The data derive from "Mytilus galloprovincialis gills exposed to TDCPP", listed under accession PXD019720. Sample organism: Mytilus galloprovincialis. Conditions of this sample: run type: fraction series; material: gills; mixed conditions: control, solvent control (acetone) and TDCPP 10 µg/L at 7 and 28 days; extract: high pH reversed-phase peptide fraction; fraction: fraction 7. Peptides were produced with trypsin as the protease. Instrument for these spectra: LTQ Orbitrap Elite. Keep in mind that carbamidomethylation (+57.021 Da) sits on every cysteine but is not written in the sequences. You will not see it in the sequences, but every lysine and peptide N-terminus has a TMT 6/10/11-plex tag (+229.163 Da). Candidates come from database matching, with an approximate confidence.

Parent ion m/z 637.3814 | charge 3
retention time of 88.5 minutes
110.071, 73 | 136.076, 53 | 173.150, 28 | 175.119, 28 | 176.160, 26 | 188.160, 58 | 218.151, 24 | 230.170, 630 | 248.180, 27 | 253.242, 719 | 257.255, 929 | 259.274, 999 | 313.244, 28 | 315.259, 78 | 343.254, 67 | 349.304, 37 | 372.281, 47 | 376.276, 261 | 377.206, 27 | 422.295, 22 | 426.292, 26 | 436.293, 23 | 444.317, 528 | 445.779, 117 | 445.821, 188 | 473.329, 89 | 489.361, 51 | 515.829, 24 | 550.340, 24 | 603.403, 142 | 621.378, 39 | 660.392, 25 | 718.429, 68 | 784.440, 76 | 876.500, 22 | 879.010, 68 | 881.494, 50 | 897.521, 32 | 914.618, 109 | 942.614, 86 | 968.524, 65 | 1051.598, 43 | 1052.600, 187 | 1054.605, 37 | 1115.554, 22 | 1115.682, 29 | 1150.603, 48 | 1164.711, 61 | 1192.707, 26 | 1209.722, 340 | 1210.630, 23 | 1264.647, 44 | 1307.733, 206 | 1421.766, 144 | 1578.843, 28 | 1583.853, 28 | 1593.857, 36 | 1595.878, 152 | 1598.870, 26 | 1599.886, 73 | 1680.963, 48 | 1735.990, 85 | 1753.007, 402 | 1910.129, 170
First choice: LKNGASYDNIK
P(correct): 99%
Mods: only the fixed ones; Mass error: -0.9 ppm; Matched intensity: 29%; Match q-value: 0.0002; Protein: Glyceraldehyde-3-phosphate dehydrogenase (GAPDH, A0A076V861); Species: Mytilus galloprovincialis; Measured neutral mass: 1909.122 Da; Residues the ladder does not order: N3-G4
Fragment ions:
ion	m/z
imm. Y	136.076
whole tag	230.170
a1	315.259
b1	343.254
y1	376.276
b4++	436.293
y2	489.361
y3	603.403
y4	718.429
y10++	784.440
y5	881.494
a5	914.618
b5	942.614
y6	968.524
a7	1164.711
b7	1192.707
y9	1210.630
b8	1307.733
b9	1421.766
p	1910.129